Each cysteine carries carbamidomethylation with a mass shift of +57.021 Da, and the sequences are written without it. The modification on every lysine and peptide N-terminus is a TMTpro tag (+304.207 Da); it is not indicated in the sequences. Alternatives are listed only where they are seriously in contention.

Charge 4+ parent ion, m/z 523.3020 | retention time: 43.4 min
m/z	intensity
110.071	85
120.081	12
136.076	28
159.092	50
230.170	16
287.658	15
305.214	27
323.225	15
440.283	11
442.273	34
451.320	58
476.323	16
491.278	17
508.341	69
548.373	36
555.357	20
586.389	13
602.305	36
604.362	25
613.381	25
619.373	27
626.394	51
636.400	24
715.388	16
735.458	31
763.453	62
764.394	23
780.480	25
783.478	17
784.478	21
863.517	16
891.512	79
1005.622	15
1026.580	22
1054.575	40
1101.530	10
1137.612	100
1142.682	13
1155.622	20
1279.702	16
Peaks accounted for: 1137.612 [b7-H2O]; 110.071 [imm H]; 891.512 [b5]; 508.341 [y2]; 763.453 [b4]; 451.320 [y1]; 626.394 [b3]; 159.092 [imm W]; 1054.575 [b6]; 442.273 [b1]; 735.458 [a4]; 136.076 [imm Y]; 305.214 [tag ion]; 619.373 [y3-NH3]; 636.400 [y3]; 1026.580 [a6]; 1155.622 [b7]; 555.357 [b2]; 863.517 [a5]
Top hit: HLAHQYTWIQGK
Chance of being right: 99%
Chemical formula: C85[13C]14H150N22[15N]4O23
Theoretical neutral mass: 2089.1718 Da
Mass error: +3.4 ppm
Share of listed intensity explained: 68%
Bonds covered: 10 of 11
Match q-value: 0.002
Source protein: ADP-ribosyl cyclase/cyclic ADP-ribose hydrolase 1 (Cd38, Q64244)
Protein positions: 133-144
Observed mass: 2089.179 Da

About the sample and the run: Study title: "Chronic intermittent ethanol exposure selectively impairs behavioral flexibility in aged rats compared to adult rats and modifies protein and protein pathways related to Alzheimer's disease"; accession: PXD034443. Organism(s): Rattus norvegicus. Recorded for this sample: material: hippocampus; time: young adult (8 weeks old at start); tmt mix: ethanol gavage and water gavage rats; fraction: 15. Cleaved with trypsin. The experiment used Q Exactive HF as its mass spectrometer.